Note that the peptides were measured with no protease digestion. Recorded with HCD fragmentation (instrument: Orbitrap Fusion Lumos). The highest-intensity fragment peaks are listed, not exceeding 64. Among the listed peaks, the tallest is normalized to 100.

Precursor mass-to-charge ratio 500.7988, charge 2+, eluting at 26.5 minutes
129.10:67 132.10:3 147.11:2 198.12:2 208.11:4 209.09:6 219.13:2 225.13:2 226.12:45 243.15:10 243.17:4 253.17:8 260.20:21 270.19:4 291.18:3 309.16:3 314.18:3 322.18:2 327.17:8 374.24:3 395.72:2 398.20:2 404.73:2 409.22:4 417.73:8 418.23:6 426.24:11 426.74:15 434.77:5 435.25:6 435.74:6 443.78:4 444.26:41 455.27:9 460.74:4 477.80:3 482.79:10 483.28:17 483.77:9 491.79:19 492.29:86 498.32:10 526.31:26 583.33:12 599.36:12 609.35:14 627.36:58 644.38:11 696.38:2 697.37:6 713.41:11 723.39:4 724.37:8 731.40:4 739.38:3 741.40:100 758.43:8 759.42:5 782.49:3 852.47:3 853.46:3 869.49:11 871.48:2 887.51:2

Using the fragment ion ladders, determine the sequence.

The precursor at m/z 500.7988, charge 2+, has a neutral mass of 999.583 Da.

For the y series, read from the C-terminus and start from water plus a proton (19.018):
y1 132.10: +113.08 = L/I
y2 260.20: +128.10 = K
y3 374.24: +114.04 = N
y 731.40: +357.16 = an open gap
y 887.51: +156.11 = R
What remains between the final y ion and the whole peptide (MH+)? 113.08 = L/I

b ladder (N-terminus first), start = proton (1.007):
b2 270.19: +269.18 = maybe L/I + R; order not shown
b4 455.27: +185.08 = maybe A + N, or G + Q; order not shown
b5 526.31: +71.04 = A
b6 627.36: +101.05 = T
b7 741.40: +114.04 = N
b8 869.49: +128.09 = K
Gap from the last b ion to MH+ - H2O: 113.09 = L/I

Putting the steps together: LR[185.08]ATNKL. This is not a full sequence. Read L as L or I.

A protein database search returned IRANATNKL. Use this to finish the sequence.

AN weighs 185.080, for the gap of 185.08.
Peptide mass: 999.583 Da (calculated).

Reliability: secure
Labelled peaks: 132.10 [y1] | 219.13 [b4-H2O 2+] | 243.15 [internal-NK] | 243.17 [y2-NH3] | 253.17 [b2-NH3] | 260.20 [y2] | 270.19 [b2] | 314.18 [b6 2+] | 322.18 [y6-NH3 2+] | 374.24 [y3] | 426.24 [b8-H2O 2+] | 426.74 [b8-NH3 2+] | 435.25 [b8 2+] | 435.74 [y8-NH3 2+] | 444.26 [y8 2+] | 455.27 [b4] | 491.79 [prec-H2O 2+] | 492.29 [prec-NH3 2+] | 498.32 [a5] | 526.31 [b5] | 599.36 [a6] | 609.35 [b6-H2O] | 627.36 [b6] | 713.41 [a7] | 723.39 [b7-H2O] | 724.37 [b7-NH3] | 731.40 [y7] | 741.40 [b7] | 852.47 [b8-NH3] | 869.49 [b8] | 887.51 [y8]